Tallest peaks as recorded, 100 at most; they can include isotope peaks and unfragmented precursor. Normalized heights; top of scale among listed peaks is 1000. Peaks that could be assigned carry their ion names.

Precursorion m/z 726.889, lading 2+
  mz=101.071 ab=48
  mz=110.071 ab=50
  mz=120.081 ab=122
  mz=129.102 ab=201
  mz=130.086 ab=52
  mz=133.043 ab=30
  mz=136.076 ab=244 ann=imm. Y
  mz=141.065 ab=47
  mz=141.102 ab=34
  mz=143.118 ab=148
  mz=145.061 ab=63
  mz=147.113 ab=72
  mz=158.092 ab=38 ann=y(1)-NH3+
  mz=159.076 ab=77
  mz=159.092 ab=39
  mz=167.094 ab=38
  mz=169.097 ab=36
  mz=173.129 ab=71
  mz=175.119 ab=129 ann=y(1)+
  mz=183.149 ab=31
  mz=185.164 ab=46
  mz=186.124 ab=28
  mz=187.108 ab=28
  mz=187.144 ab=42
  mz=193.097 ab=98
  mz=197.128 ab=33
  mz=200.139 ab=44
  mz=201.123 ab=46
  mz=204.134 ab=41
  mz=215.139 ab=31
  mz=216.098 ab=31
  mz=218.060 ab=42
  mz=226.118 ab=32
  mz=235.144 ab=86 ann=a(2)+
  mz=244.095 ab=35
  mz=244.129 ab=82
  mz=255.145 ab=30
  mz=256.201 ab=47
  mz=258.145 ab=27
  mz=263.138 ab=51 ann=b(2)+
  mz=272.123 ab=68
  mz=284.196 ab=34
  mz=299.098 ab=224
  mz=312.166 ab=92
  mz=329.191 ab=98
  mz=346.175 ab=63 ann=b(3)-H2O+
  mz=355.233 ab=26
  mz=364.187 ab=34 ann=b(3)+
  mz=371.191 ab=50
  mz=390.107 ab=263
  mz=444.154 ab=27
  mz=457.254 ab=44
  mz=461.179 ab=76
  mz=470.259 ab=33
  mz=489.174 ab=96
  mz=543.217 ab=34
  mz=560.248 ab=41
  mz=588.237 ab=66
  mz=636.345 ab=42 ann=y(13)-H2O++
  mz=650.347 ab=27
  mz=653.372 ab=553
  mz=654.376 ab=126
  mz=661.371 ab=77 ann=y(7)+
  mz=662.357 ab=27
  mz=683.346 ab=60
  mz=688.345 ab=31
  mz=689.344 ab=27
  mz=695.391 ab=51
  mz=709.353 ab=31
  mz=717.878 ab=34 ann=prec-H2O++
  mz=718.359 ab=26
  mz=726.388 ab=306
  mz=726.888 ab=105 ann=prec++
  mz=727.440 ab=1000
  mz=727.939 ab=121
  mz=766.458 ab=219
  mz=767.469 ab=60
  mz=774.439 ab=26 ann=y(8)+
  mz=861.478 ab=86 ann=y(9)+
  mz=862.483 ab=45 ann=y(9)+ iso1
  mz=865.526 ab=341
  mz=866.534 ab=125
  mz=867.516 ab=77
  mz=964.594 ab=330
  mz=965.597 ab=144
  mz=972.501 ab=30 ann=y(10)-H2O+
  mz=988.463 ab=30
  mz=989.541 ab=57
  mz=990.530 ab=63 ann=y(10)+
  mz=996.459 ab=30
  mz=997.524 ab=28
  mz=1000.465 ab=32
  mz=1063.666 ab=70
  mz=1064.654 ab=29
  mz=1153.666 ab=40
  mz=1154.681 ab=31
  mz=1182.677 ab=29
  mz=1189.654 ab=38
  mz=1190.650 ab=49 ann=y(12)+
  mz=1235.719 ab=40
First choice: YVTVQ(+0.98)SISGTGALR [0.80] / YVTVQSISGTGALR picked at isotope +1 [0.10]
Deamidation and a 13C precursor both add about 1 Da.

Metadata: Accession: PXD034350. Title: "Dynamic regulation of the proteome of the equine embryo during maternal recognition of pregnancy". Organism: Equus caballus. Sample conditions: material: embryo (conceptus). Peptides were produced with trypsin as the protease. Instrument = Q Exactive HF; fragmentation = HCD.